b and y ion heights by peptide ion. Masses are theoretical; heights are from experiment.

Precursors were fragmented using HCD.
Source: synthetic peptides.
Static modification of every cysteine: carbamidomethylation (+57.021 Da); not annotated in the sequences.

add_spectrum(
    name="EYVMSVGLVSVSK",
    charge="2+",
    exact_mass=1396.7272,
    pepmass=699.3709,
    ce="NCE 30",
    mz_array=[147.113,234.145,293.113,333.213,392.182,420.245,438.263,519.314,632.398,689.419,788.488,875.520,1006.560,1105.629],
    intensity_array=[9.0,17.0,85.0,6.0,33.0,31.0,16.0,14.0,9.0,89.0,37.0,100.0,96.0,47.0],
    ion=["y1","y2","b2","y3","b3","y4","y9++","y5","y6","y7","y8","y9","y10","y11"]
)

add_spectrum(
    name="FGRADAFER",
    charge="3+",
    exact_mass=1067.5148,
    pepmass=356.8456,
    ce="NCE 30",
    mz_array=[175.119,226.119,274.135,304.162,361.198,432.235,432.720,451.230,461.230,522.267,547.262,618.299,637.294,708.331,765.368],
    intensity_array=[19.0,3.0,2.0,18.0,2.0,2.0,3.0,17.0,100.0,13.0,13.0,9.0,4.0,7.0,2.0],
    ion=["y1","y3++","b5++","y2","b3","b4","y7++","y3","y8++","y4","b5","b6","y5","y6","b7"]
)

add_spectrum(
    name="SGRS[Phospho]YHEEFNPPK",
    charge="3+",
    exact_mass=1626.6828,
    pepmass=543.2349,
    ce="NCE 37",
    mz_array=[147.113,244.166,341.218,384.645,449.166,455.261,499.241,513.688,602.330,644.243,731.372,860.415],
    intensity_array=[18.0,65.0,100.0,5.0,3.0,7.0,4.0,11.0,6.0,5.0,13.0,16.0],
    ion=["y1","y2","y3","b6++","b7++","y4","y8++","b8++","y5","b10++","y6","y7"]
)

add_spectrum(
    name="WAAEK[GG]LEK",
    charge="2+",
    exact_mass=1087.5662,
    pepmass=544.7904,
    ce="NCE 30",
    mz_array=[147.113,258.124,276.155,329.161,389.239,416.232,451.751,631.377,700.341,760.420,813.425,831.457,902.494,942.468],
    intensity_array=[11.0,30.0,7.0,5.0,8.0,3.0,2.0,13.0,2.0,16.0,4.0,100.0,63.0,3.0],
    ion=["y1","b2","y2","b3","y3","y6++","y7++","y4","b5","y5","b6","y6","y7","b7"]
)

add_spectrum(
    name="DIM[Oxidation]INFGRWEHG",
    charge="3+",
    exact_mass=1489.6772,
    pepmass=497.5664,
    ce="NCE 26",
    mz_array=[213.098,229.118,371.175,376.154,444.709,501.731,558.273,631.790,741.343,888.411,1002.454],
    intensity_array=[8.0,14.0,2.0,7.0,3.0,16.0,40.0,100.0,2.0,2.0,3.0],
    ion=["y2","b2","y6++","b3","y7++","y8++","y9++","y10++","y6","y7","y8"]
)

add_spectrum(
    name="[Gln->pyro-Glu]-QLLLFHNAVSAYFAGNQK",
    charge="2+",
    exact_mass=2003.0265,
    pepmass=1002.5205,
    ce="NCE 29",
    mz_array=[147.113,275.171,338.207,389.214,446.236,451.292,517.273,589.322,598.360,664.341,703.844,735.419,777.378,827.405,833.920,849.462,890.462,898.442,920.499,929.468,985.474,1019.567,1084.542,1106.599,1155.579,1177.636,1269.622,1340.700,1406.681,1487.768,1553.750,1558.805,1729.870],
    intensity_array=[27.0,21.0,51.0,17.0,69.0,64.0,63.0,5.0,19.0,56.0,85.0,55.0,45.0,40.0,20.0,59.0,22.0,30.0,64.0,15.0,100.0,77.0,51.0,20.0,56.0,32.0,90.0,46.0,66.0,29.0,16.0,16.0,9.0],
    ion=["y1","y2","b3","y3","y4","b4","y5","b11++","b5","y6","y13++","b6","y14++","y7","y15++","b7","y16++","y8","b8","b17++","y9","b9","y10","b10","y11","b11","y12","b12","y13","b13","y14","b14","b16"]
)

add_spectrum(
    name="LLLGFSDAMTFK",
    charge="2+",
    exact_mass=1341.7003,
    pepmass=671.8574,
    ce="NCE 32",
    mz_array=[147.113,227.175,294.181,340.259,395.229,397.281,473.721,502.231,526.269,558.773,597.307,712.333,799.365,946.434,1003.455,1116.539,1229.623],
    intensity_array=[5.0,94.0,9.0,4.0,20.0,3.0,4.0,1.0,12.0,3.0,20.0,14.0,41.0,24.0,100.0,78.0,5.0],
    ion=["y1","b2","y2","b3","y3","b4","y8++","y9++","y4","y10++","y5","y6","y7","y8","y9","y10","y11"]
)

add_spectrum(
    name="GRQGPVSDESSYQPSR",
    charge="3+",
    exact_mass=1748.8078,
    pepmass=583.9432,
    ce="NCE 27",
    mz_array=[175.119,180.106,214.130,244.135,248.635,262.151,298.169,325.666,341.685,342.188,359.204,369.182,399.199,412.698,463.720,477.220,487.262,507.236,550.752,595.331,632.284,650.326,682.363,696.313,737.358,788.355,797.390,824.390,926.433,953.432,1013.465,1068.459,1100.497,1155.491,1263.560,1391.619],
    intensity_array=[6.0,5.0,4.0,2.0,4.0,3.0,8.0,8.0,4.0,3.0,100.0,3.0,11.0,5.0,17.0,1.0,44.0,10.0,5.0,42.0,4.0,44.0,16.0,6.0,43.0,7.0,20.0,50.0,16.0,9.0,7.0,5.0,9.0,6.0,4.0,1.0],
    ion=["y1","y3++","b2","y4++","b5++","y2","b6++","y5++","b7++","b3","y3","y6++","b8++","y7++","b9++","y8++","y4","b10++","b11++","b6","b12++","y5","b7","b13++","y6","b15++","b8","y7","b9","y8","b10","y9","b11","y10","b12","b13"]
)

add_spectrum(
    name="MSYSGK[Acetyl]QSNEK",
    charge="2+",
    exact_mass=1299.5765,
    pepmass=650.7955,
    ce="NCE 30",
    mz_array=[147.113,219.080,276.155,382.143,388.201,390.198,416.712,460.228,469.175,477.230,541.759,585.275,605.289,775.394,824.361,832.416,919.448,1082.511,1169.543],
    intensity_array=[12.0,29.0,5.0,6.0,2.0,8.0,3.0,9.0,6.0,25.0,25.0,5.0,24.0,11.0,1.0,68.0,100.0,43.0,32.0],
    ion=["y1","b2","y2","b3","y6++","y3","y7++","y8++","b4","y4","y9++","y10++","y5","y6","b7","y7","y8","y9","y10"]
)

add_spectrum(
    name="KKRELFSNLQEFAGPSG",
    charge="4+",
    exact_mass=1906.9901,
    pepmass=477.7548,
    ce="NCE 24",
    mz_array=[129.102,163.071,260.124,317.146,335.194,372.889,388.183,415.575,458.589,502.288,507.612,531.291,535.251,550.298,558.830,611.660,622.859,664.294,687.380,760.915,796.433,824.944],
    intensity_array=[9.0,10.0,15.0,11.0,4.0,4.0,7.0,9.0,12.0,100.0,7.0,22.0,6.0,21.0,64.0,6.0,26.0,8.0,30.0,13.0,11.0,27.0],
    ion=["b2++","y2","y3","y4","b8+++","b9+++","y5","b10+++","b11+++","b8++","b12+++","b13+++","y6","b14+++","b9++","b16+++","b10++","y7","b11++","b12++","b13++","b14++"]
)

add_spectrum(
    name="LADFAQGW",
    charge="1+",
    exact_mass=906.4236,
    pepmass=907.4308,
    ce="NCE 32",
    mz_array=[185.128,205.097,262.119,300.155,390.177,447.224,461.214,518.261,608.283,646.320,703.341],
    intensity_array=[20.0,35.0,20.0,100.0,21.0,27.0,8.0,32.0,3.0,10.0,7.0],
    ion=["b2","y1","y2","b3","y3","b4","y4","b5","y5","b6","b7"]
)

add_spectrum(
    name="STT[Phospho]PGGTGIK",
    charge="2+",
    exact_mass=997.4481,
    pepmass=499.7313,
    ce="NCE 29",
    mz_array=[147.113,189.087,315.184,317.218,370.101,475.287,532.309,629.362,810.376],
    intensity_array=[11.0,19.0,27.0,2.0,10.0,7.0,12.0,100.0,4.0],
    ion=["y1","b2","y7++","y3","b3","y5","y6","y7","y8"]
)

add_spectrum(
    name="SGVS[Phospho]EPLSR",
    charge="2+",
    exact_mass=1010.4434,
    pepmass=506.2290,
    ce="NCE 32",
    mz_array=[145.061,175.119,236.648,244.129,262.151,375.235,472.288,601.330,768.329],
    intensity_array=[8.0,11.0,7.0,6.0,8.0,4.0,100.0,15.0,13.0],
    ion=["b2","y1","y4++","b3","y2","y3","y4","y5","y6"]
)

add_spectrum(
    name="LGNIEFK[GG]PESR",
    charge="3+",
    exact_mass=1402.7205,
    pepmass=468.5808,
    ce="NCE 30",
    mz_array=[171.113,175.119,244.627,262.151,285.156,365.696,391.194,398.240,439.230,488.246,527.282,560.293,617.315,645.826,674.351,730.384,877.453,1006.495],
    intensity_array=[5.0,2.0,13.0,18.0,17.0,7.0,6.0,3.0,5.0,100.0,4.0,3.0,2.0,2.0,3.0,9.0,13.0,11.0],
    ion=["b2","y1","y4++","y2","b3","y5++","y3","b4","y6++","y4","b5","y8++","y9++","y10++","b6","y5","y6","y7"]
)